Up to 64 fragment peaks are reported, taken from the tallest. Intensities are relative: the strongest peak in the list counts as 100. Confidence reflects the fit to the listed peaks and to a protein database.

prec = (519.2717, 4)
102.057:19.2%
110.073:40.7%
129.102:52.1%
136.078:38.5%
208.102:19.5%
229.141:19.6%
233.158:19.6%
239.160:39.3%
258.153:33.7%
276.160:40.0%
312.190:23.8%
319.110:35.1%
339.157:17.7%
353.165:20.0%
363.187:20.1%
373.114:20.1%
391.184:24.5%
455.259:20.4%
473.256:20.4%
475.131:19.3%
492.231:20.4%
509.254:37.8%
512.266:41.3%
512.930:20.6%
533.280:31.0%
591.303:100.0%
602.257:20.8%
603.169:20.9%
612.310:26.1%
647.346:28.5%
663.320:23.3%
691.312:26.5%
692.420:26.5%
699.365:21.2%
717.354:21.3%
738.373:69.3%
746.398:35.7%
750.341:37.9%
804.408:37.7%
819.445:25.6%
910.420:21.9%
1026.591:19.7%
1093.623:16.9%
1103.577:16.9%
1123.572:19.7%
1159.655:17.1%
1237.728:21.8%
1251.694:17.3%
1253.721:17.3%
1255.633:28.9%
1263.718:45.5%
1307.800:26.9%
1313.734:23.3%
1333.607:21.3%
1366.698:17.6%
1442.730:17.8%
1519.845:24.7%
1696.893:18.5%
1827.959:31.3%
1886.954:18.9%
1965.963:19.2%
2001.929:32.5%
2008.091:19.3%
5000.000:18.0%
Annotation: y2+ +EK = 276.16 | y3+ +D = 391.18 | y5+ +SI = 591.30 | y6+ +F = 738.37 | b6+ = 691.31 | b7+ +I = 804.41 | b11++ = 612.31 | y1-H2O+ = 129.10 | imm(E) = 102.06 | imm(H) = 110.07 | imm(Y) = 136.08
Rank 1: APQHEQIGKAYIFSIDEK
Confidence: 90%
Theoretical neutral mass: 2073.0531 Da; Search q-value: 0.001; From protein: Integrin alpha-4 (ITGA4, P13612); Location: 272-289; Protein's organism: Homo sapiens

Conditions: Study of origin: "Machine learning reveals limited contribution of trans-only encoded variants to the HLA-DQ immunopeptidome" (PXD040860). Derived from Homo sapiens. HLA-DQ affinity purification with SPVL3 antibody from cell pellets, acid elution, offline C18 RP-HPLC fractionation at pH 2 (2-min fractions), with iRT peptides added; nanoLC C18 gradient, TripleTOF 5600, positive mode IDA with CID. There was no protease digestion in this experiment. Data acquired on TripleTOF 5600.